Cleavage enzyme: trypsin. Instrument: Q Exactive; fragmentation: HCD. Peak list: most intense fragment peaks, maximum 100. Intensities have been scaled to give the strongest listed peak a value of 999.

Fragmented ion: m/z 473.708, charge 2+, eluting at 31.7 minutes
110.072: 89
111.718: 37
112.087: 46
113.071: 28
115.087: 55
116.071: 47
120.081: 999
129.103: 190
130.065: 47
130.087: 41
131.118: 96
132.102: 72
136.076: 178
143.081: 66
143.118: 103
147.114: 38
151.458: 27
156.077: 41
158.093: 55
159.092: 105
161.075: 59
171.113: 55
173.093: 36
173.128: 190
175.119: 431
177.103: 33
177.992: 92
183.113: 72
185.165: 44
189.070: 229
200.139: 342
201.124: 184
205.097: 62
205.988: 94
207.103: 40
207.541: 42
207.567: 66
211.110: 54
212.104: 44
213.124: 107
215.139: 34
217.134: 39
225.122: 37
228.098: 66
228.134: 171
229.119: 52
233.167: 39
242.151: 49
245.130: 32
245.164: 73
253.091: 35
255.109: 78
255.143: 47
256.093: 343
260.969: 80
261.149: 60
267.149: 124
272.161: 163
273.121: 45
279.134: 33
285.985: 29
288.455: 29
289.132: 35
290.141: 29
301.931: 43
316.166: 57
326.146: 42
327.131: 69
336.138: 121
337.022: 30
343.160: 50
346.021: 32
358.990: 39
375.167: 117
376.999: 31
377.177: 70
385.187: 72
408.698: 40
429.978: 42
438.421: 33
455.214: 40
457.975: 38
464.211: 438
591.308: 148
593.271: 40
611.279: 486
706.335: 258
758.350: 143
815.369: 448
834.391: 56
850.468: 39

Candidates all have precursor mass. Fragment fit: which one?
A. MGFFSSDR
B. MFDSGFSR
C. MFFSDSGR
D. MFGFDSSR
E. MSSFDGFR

Option A.

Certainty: confident, 99%
Interpreted peaks: y1 at 175.119, y3 at 377.177, y4 at 464.211, y5 at 611.279, y6 at 758.350, y7 at 815.369, b2 at 189.070, b3 at 336.138, y1-NH3 at 158.093, y2-NH3 at 273.121, y5-H2O at 593.271, a2 at 161.075, R-NH3 immonium at 112.087, F immonium at 120.081